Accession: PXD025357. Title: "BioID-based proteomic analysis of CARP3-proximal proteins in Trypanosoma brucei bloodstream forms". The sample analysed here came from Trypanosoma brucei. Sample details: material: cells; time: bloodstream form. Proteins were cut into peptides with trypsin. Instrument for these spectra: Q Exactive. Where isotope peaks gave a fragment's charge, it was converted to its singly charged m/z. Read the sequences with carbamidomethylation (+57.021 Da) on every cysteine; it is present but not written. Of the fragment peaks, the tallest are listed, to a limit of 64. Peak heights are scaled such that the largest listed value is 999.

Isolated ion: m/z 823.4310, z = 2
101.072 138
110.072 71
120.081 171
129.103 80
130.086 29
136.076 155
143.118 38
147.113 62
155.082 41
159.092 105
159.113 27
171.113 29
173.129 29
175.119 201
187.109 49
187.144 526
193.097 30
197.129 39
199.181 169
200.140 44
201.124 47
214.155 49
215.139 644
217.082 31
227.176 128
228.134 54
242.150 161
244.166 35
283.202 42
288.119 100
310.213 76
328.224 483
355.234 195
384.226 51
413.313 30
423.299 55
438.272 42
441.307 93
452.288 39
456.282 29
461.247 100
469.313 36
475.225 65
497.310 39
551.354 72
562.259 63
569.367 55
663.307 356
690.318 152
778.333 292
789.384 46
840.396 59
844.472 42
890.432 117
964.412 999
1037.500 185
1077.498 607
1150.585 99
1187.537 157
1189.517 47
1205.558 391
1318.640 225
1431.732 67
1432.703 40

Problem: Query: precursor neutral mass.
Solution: 1644.847 Da, calculated as (m/z − 1.00728) × 2.

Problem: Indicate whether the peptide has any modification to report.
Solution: No modification to report.

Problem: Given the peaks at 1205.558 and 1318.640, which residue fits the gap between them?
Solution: The gap comes to 113.082. The residue that fits is leucine or isoleucine (L/I), residue mass 113.084.

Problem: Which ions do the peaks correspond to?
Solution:
175.119  y1+
475.225  y4+
562.259  y5+
663.307  y6+
778.333  y7+
964.412  y8+
1077.498  y9+
1205.558  y10+
1318.640  y11+
1431.732  y12+
215.139  b2+
328.224  b3+
441.307  b4+
569.367  b5+
1187.537  y10-H2O+
197.129  b2-H2O+
310.213  b3-H2O+
423.299  b4-H2O+
551.354  b5-H2O+
187.144  a2+
413.313  a4+
199.181  internal-IL-CO
214.155  internal-LQ-CO
217.082  internal-DT
227.176  internal-IL
242.150  internal-LQ
355.234  internal-LLQ
101.072  Q immonium
159.092  W immonium

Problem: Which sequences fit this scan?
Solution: {"TILLQIWDTSGQDR": "99%"}

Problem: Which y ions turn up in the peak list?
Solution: y1, y4, y5, y6, y7, y8, y9, y10, y11 and y12.